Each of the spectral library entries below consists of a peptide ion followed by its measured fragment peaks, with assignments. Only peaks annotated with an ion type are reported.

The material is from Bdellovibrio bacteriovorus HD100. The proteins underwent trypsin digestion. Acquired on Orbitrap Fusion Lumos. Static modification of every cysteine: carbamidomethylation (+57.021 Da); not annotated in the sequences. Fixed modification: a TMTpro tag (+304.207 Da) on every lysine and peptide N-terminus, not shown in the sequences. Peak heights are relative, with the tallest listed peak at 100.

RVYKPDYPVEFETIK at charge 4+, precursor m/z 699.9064
213.087;4% internal PD
249.122;7% internal EF-CO
277.118;5% internal EF
282.705;4% y2 2+
305.213;6% cleaved tag
326.171;5% internal PVE
451.319;100% y1
456.614;64% b6 3+
510.968;11% b7 3+
543.319;23% b8 3+
564.404;37% y2
569.864;7% b4-NH3 2+
576.342;25% b9 3+
578.378;7% b4 2+
619.356;74% b10 3+
665.450;41% y3
668.378;23% b11 3+
684.417;62% b6 2+
711.393;30% b12 3+
745.076;12% b13 3+
765.948;23% b7 2+
794.494;18% y4
814.473;9% b8 2+
864.011;12% b9 2+
920.019;4% b10-NH3 2+
928.531;37% b10 2+
941.561;13% y5
1002.066;8% b11 2+
1052.593;4% y6-H2O
1066.591;10% b12 2+
1070.602;8% y6
1108.100;4% b13-H2O 2+
1117.110;4% b13 2+
Probability: 0.99